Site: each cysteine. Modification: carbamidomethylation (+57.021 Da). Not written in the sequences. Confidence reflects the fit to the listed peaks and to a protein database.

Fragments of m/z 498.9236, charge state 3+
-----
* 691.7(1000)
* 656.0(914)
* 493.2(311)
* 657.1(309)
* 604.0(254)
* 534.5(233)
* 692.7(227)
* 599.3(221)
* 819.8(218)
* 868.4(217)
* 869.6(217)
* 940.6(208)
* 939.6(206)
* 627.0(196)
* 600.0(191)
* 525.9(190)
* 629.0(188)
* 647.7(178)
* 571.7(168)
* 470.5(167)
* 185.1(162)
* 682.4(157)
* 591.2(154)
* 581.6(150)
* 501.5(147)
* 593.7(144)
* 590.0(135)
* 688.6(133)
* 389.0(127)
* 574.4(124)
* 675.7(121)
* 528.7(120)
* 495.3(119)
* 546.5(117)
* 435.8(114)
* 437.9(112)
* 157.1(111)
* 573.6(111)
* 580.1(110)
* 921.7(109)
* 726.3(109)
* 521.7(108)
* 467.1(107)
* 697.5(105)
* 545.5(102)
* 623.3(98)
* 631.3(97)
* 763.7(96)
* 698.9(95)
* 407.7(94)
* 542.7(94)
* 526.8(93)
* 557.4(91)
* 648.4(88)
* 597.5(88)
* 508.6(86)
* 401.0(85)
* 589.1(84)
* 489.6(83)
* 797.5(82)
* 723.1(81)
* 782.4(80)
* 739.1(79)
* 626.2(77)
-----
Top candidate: LANEQAAAAHELEK [firm, 99%]
PTMs: none
Calculated monoisotopic mass: 1493.7474 Da
Mass error: +1.0 ppm
Matched intensity: 36%
Protein: Kinectin (KTN1, Q86UP2)
Position in protein: 657-670
Organism: Homo sapiens
Observed mass: 1493.749 Da
Termini: one end was not made by the enzyme
Order not fixed by the main ion series: N3-E4, A9-E11, L12-K14
Identified fragments:
* 157.1 = a2
* 185.1 = b2
* 389.0 = y3
* 470.5 = y9 2+
* 493.2 = precursor-H2O 3+
* 534.5 = y10 2+
* 599.3 = y11 2+ or a6
* 656.0 = y12 2+
* 691.7 = y13 2+
* 726.3 = y6
* 797.5 = y7
* 868.4 = y8
* 939.6 = y9

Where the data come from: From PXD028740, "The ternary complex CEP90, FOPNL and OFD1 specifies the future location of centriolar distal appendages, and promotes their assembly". Organism of origin: Homo sapiens. Sample conditions: strain: HEK293 Flp-In T-REx; material: centrosome-nucleus complexes; extract: streptavidin pull-down (BioID). Proteins were cut into peptides with trypsin. Instrument used: Orbitrap Fusion. Fragmentation used: CID. Fragment tolerance: 0.5 m/z.